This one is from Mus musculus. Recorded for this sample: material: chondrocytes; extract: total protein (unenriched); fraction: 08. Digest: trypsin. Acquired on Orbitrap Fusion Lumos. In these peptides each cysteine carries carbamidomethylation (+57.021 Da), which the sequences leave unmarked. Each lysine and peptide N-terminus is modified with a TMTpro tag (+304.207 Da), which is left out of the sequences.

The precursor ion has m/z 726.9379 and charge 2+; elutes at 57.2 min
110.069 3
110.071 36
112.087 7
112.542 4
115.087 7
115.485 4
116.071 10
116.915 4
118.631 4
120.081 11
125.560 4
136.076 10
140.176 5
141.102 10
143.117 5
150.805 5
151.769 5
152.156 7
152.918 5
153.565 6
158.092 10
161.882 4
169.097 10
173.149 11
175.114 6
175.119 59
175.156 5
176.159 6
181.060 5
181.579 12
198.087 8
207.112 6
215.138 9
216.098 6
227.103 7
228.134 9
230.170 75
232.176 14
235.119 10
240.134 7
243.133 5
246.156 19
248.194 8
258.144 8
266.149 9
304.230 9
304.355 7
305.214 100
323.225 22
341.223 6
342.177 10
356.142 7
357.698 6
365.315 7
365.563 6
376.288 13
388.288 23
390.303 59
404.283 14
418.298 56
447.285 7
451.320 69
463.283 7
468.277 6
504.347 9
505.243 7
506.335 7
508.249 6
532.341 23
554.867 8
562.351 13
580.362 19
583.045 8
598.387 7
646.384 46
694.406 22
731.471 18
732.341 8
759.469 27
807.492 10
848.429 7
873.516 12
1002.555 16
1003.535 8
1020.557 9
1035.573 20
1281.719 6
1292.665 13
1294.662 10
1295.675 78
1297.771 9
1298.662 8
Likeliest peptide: INNLNEK (strong, 90%); alternatively LNNLNEK (very weak, 5%)
Modified residues: only the fixed ones
Molecular formula: C51[13C]14H111N13[15N]4O19
Calculated mass: 1451.8593 Da
Precursor error: +1.3 ppm
Matched intensity: 39%
Bonds covered: 6 of 6
Order taken from the database: none
Assigned peaks, taking the likeliest candidate: cleaved tag (305.214) | int. NNL (342.177) | a1 (390.303) | b1 (418.298) | y1 (451.320) | a2 (504.347) | b2 (532.341) | y2-18 (562.351) | y2 (580.362) | b3 (646.384) | y3 (694.406) | a4 (731.471) | b4 (759.469) | y4 (807.492) | b5 (873.516) | b6 (1002.555) | y6 (1035.573)